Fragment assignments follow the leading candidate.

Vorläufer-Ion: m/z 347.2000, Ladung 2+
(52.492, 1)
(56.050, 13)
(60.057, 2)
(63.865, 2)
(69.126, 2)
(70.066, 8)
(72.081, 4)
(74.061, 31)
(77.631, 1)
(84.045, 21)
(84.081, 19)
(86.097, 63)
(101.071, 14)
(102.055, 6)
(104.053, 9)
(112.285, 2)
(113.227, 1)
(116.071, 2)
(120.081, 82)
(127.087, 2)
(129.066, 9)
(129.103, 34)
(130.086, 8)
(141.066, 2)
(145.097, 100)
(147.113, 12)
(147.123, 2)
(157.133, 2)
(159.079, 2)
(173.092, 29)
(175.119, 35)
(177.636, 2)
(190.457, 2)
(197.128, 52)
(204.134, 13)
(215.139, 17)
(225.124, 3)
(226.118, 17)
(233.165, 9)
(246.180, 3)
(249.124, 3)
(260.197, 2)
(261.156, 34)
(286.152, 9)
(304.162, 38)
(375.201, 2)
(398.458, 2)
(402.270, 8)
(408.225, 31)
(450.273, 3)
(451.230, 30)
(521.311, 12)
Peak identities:
74.061  a1
84.081  K-NH3 immonium
86.097  L/I immonium
120.081  F immonium
129.103  y1-H2O
130.086  y1-NH3
145.097  a2
147.113  y1
173.092  b2
204.134  y2
261.156  y3
375.201  internal-LFGG
408.225  y4
521.311  y5
Suggested sequence: TALFGGK, 0.99
Molecular formula: C32H52N8O9
Theoretical neutral mass: 692.3857 Da
Precursor mass error: -0.4 ppm
Stretches of unproven order: T1-A2

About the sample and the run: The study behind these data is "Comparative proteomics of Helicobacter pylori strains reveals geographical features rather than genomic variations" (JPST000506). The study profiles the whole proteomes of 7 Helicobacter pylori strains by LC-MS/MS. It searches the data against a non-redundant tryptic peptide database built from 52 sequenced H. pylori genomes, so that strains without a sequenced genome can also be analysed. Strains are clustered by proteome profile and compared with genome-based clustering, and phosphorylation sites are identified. Experimental condition: organism: Helicobacter pylori. The proteins were cleaved with trypsin.